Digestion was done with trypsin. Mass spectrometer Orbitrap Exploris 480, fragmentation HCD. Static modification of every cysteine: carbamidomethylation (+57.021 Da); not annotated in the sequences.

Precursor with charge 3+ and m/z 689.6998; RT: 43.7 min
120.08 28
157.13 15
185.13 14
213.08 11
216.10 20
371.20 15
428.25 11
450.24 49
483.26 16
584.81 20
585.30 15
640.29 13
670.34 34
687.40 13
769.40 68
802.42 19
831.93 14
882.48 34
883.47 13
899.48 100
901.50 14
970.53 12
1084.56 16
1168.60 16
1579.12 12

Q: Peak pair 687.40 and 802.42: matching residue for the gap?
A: Between the peaks lies a gap of 115.02, matching aspartate (D), for which the residue mass is 115.03.

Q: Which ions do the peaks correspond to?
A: y6 (687.40), y7 +D (802.42), y8 +P (899.48), y8++ (450.24), y9 +A (970.53), y10 +N (1084.56), b2 +AL (185.13), b6 (670.34), b7 +V (769.40), b8 +I (882.48), b11 +TNA (1168.60), b11++ (584.81), y4-NH3 (428.25), b9-H2O++ (483.26), a2 (157.13), int. TN (216.10), int. PDIENA (640.29)

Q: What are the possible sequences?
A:
* ALYHNAVITNAPDIENALK 0.99

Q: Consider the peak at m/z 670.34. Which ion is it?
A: m/z 670.34, ion b6, the first 6 residues (ALYHNA), charge 1+.